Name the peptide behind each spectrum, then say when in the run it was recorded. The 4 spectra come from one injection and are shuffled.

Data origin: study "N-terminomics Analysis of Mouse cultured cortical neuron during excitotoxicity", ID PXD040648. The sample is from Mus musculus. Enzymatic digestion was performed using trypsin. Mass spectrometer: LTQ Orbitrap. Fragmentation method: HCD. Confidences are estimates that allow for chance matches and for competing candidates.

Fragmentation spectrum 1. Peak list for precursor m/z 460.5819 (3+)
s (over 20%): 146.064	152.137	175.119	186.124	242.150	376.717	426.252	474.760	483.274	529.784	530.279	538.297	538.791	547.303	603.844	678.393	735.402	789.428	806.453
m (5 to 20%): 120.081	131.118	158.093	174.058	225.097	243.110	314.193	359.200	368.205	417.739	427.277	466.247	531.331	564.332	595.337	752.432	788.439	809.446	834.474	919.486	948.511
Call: [+42.0106]-MIQNVGNHLRR
Est. probability: 99%
Interpreted peaks:
mz,ion
175.119,y1
547.303,y9(2+)
538.791,y9-NH3(2+)
483.274,y8(2+)
603.844,y10(2+)
735.402,y6-NH3
146.064,a1
474.760,y8-NH3(2+)
376.717,y6(2+)
242.150,internal IQ
426.252,y7(2+)
174.058,b1
948.511,y8-NH3
595.337,y10-NH3(2+)
834.474,y7-NH3
417.739,y7-NH3(2+)
427.277,y3-NH3
564.332,y4-NH3
243.110,internal QN
158.093,y1-NH3
368.205,y6-NH3(2+)
752.432,y6
314.193,y2-NH3
Eluted at 53.6 min

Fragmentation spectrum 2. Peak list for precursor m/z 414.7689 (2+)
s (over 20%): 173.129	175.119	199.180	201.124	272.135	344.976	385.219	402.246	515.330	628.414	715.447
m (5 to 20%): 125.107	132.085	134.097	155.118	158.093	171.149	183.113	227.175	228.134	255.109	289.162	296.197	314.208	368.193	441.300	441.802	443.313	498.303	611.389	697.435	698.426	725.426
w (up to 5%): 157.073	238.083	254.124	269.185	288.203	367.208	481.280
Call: LSLILNR
Est. probability: 95%
Interpreted peaks:
mz,ion
715.447,y6
515.330,y4
402.246,y3
628.414,y5
175.119,y1
173.129,a2
272.135,y2-NH3
201.124,b2
199.180,internal LI-CO
385.219,y3-NH3
296.197,b3-H2O
289.162,y2
314.208,b3
227.175,internal LI
183.113,b2-H2O
697.435,y6-H2O
228.134,internal LN
158.093,y1-NH3
498.303,y4-NH3
698.426,y6-NH3
611.389,y5-NH3
Eluted at 68.1 min

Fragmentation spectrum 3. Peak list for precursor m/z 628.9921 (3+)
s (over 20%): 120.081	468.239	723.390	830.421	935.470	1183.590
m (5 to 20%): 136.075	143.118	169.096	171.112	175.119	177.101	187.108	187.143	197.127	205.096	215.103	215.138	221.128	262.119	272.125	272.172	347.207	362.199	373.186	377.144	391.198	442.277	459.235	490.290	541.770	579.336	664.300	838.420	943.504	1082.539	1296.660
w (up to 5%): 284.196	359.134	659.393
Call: VDGFGLLTFPDGSHGIPR
Est. probability: 99%
Interpreted peaks:
mz,ion
935.470,y9
468.239,y9(2+)
723.390,y7
120.081,immonium F
1183.590,y11
1082.539,y10
272.172,y2
838.420,y8
272.125,b3
215.103,b2
442.277,y4
175.119,y1
541.770,y10(2+)
377.144,internal DGFG
262.119,internal GFG
187.108,a2
579.336,y5
1296.660,y12
143.118,internal GL-CO
362.199,y7(2+)
177.101,internal GF-CO
205.096,internal GF
197.127,internal LT-H2O
459.235,y9-H2O(2+)
215.138,internal LT
187.143,internal LT-CO
171.112,internal GL
284.196,internal GLL
Eluted at 104.6 min

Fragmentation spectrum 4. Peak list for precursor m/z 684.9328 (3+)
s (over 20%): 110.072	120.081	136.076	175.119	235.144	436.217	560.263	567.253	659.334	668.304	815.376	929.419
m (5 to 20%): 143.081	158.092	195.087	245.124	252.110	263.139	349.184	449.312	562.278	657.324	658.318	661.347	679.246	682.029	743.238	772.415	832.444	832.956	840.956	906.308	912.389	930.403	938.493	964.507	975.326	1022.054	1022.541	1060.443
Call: GGHM[+15.9949]DDGGYSMNFTMSSSR
Est. probability: 99%
Interpreted peaks:
mz,ion
136.076,immonium Y
668.304,y6
567.253,y5
929.419,y8
175.119,y1
815.376,y7
436.217,y4
110.072,immonium H
120.081,immonium F
743.238,b8
252.110,b3
912.389,y8-NH3
679.246,b8-CH4SO
1060.443,y9
195.087,internal GH
349.184,y3
906.308,b9
245.124,y2-NH3
158.092,y1-NH3
975.326,b10-H2O
Eluted at 59.5 min